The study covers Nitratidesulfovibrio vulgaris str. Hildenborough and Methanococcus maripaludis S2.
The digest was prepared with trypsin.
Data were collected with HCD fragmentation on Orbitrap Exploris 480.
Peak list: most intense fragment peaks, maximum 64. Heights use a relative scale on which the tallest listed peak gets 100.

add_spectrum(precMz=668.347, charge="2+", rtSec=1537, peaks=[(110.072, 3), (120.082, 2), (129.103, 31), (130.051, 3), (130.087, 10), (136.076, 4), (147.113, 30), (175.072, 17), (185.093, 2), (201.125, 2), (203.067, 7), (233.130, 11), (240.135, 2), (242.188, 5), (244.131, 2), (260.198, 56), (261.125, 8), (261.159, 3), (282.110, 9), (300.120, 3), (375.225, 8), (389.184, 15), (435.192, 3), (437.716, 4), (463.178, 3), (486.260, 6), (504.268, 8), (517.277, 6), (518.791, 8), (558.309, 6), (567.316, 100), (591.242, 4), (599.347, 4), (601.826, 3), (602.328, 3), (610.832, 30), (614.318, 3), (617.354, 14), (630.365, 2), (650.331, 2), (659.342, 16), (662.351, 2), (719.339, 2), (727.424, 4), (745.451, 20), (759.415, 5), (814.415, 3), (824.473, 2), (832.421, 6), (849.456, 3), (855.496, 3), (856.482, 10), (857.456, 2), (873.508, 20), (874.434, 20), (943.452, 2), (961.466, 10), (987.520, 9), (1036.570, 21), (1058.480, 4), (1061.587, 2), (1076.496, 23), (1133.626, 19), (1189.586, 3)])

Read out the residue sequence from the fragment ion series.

The precursor appears at m/z 668.347 with charge 2+; its neutral mass is 1334.679 Da.

y series from the C-terminal end, starting value H2O + H+ (19.018):
y1 147.113: +128.095 = K
y2 260.198: +113.085 = L/I
y3 375.225: +115.027 = D
y4 504.268: +129.043 = E
y5 617.354: +113.086 = L/I
y6 745.451: +128.097 = K
y7 873.508: +128.057 = Q
y8 1036.570: +163.062 = Y
y9 1133.626: +97.056 = P
Subtracting the last y ion from MH+: 202.06 = a gap consistent with A + M, or C + V, or D + S

Reading from the N-terminal end, the b series starts at a proton (1.007):
b2 203.067: +202.060 = a gap consistent with A + M, or C + V, or D + S
b3 300.120: +97.053 = P
b5 591.242: +291.122 = a gap consistent with Q + Y
b6 719.339: +128.097 = K
b7 832.421: +113.082 = L/I
b8 961.466: +129.045 = E
b9 1076.496: +115.030 = D
b10 1189.586: +113.090 = L/I
Last b ion to MH+ minus water: 128.09 = K

What the steps support is {202.060}PYQKLEDLK; they leave the rest open. L is written for L/I.

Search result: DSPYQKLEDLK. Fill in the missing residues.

DS accounts for the 202.060 gap (calc. 202.059).
Calculated mass 1334.672 Da; observed 1334.679 Da.

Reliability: very high, 99%
Fragment annotation:
y1-H2O+	129.10
y1-NH3+	130.09
Imm-Y	136.08
y1+	147.11
a2+	175.07
int. SP	185.09
b2+	203.07
int. PY-CO	233.13
y2-H2O+	242.19
y2+	260.20
int. PY	261.13
b3-H2O+	282.11
b3+	300.12
y3+	375.23
int. PYQ	389.18
y4-H2O+	486.26
y4+	504.27
int. PYQK	517.28
y8++	518.79
y9-H2O++	558.31
y9++	567.32
b5+	591.24
y5-H2O+	599.35
y10-H2O++	601.83
y10-H2O++ 13C	602.33
y10++	610.83
y5+	617.35
int. PYQKL	630.37
prec-H2O++	659.34
b6+	719.34
y6+	745.45
b7-H2O+	814.42
b7+	832.42
y7-H2O+	855.50
y7-NH3+	856.48
y7+	873.51
b8-H2O+	943.45
b8+	961.47
y8+	1036.57
b9-H2O+	1058.48
b9+	1076.50
y9+	1133.63
b10+	1189.59